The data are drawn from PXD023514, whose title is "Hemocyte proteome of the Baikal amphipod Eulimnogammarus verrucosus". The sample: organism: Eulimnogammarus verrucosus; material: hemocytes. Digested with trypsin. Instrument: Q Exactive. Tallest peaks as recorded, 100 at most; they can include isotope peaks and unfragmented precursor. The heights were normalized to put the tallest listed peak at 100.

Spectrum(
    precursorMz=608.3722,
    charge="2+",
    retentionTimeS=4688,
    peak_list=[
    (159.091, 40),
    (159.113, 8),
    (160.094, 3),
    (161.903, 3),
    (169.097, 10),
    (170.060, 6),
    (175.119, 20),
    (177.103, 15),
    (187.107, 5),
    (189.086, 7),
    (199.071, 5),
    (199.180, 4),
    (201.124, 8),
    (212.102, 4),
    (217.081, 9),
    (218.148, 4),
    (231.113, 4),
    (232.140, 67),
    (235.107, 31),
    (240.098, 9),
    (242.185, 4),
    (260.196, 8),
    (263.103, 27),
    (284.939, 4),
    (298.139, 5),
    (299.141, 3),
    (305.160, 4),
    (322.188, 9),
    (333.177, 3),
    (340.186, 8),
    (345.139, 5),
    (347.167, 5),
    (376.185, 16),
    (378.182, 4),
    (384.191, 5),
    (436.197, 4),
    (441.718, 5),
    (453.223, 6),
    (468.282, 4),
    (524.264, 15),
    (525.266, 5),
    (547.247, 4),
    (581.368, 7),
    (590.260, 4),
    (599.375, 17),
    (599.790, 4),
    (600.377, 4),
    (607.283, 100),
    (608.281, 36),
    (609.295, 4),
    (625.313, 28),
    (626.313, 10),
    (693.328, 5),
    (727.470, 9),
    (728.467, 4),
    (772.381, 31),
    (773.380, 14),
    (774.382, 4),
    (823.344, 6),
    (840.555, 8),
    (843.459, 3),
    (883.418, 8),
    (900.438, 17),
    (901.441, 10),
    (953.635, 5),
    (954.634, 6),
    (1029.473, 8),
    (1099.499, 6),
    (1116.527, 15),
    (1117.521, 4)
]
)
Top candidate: DFLLKPEILK [confident]
Modifications: none | Precursor mass error: +2.0 ppm | Bonds covered: 6 of 9 | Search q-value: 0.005 | Observed mass: 1214.730 Da
Assigned peaks: 260.20 -> y2, 599.38 -> y5, 727.47 -> y6, 840.56 -> y7, 953.64 -> y8, 263.10 -> b2, 376.19 -> b3, 843.46 -> b7, 242.19 -> y2-H2O, 581.37 -> y5-H2O, 235.11 -> a2, 340.19 -> internal-PEI, 468.28 -> internal-LKPE, 600.38 -> y5 13C, 728.47 -> y6 13C, 954.63 -> y8 13C